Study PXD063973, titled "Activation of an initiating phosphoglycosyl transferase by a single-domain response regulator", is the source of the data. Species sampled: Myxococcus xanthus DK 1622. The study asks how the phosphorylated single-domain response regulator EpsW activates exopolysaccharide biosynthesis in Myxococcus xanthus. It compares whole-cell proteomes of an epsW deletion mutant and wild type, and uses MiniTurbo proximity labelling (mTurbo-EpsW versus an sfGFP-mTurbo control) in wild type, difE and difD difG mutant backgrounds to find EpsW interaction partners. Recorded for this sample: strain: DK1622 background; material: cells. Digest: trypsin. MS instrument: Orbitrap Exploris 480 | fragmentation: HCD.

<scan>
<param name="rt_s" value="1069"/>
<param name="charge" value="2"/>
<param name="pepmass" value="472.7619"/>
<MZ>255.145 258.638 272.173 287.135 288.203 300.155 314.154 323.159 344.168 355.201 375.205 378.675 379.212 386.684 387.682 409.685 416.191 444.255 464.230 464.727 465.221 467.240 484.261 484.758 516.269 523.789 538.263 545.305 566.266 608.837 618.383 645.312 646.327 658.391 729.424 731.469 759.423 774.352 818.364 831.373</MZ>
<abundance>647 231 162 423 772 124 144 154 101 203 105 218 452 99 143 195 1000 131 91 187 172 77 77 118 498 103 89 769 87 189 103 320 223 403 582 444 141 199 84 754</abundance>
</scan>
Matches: {"TNALAADLR": "99%"}
Mods: none | Theoretical neutral mass: 943.5087 Da | Precursor mass error: +0.6 ppm | Share of listed intensity explained: 28% | Bond coverage: 4 of 8 | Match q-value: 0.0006 | Protein: Proline--tRNA ligase (proS, Q1CXV1) | Position in protein: 315-323 | Taxon: Myxococcus xanthus | Neutral mass: 943.509 Da | Residues the ladder does not order: T1-N2, A5-D7, L8-R9
Peaks accounted for: 287.135 b(3), 288.203 y(2), 300.155 int ADL, 545.305 y(5), 658.391 y(6), 729.424 y(7)